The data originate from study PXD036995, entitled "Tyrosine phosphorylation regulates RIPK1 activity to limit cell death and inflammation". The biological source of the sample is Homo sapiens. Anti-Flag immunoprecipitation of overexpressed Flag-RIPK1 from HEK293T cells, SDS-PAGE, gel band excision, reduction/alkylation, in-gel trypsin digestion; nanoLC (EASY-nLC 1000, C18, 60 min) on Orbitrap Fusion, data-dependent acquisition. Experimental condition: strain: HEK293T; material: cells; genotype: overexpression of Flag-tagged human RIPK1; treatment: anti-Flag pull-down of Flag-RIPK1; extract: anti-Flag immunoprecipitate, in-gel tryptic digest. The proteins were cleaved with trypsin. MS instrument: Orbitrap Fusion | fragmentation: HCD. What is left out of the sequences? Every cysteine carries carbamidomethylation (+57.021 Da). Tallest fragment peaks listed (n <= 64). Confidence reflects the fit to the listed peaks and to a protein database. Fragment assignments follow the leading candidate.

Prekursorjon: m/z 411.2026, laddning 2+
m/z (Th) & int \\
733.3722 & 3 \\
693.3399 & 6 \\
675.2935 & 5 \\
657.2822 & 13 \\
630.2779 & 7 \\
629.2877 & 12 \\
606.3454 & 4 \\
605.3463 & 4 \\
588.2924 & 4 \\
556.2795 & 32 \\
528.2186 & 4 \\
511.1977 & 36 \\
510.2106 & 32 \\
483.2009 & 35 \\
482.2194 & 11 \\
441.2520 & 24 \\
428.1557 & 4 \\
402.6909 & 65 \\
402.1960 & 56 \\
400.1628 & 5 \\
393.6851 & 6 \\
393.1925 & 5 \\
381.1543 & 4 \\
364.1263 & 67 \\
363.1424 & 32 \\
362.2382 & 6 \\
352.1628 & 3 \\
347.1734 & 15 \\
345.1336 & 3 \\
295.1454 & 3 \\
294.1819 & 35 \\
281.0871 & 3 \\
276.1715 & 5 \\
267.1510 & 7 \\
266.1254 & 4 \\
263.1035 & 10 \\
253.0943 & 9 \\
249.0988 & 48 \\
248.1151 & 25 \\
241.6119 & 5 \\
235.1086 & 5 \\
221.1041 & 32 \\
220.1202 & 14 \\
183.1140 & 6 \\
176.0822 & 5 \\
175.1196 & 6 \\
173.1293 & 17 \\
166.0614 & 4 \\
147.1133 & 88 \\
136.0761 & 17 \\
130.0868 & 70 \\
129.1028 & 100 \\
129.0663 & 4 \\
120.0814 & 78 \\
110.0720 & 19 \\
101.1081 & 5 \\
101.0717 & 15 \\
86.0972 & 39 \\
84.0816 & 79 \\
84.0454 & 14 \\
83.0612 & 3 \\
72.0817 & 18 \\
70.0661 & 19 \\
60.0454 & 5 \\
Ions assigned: y1+ = 147.1133 | y6+ = 693.3399 | y6++ = 347.1734 | b6+ = 675.2935 | y1-H2O+ = 129.1028 | y1-NH3+ = 130.0868 | y5-H2O+ = 588.2924 | y5-NH3++ = 295.1454 | b6-H2O+ = 657.2822 | a1+ = 101.0717 | prec-H2O++ = 402.1960 | prec-NH3++ = 402.6909 | Imm-S = 60.0454 | Imm-E-H2O = 84.0454 | Imm-K-NH3 = 84.0816 | Imm-K = 101.1081
Candidates:
- QSETTQK, 0.65
- anything else, 0.35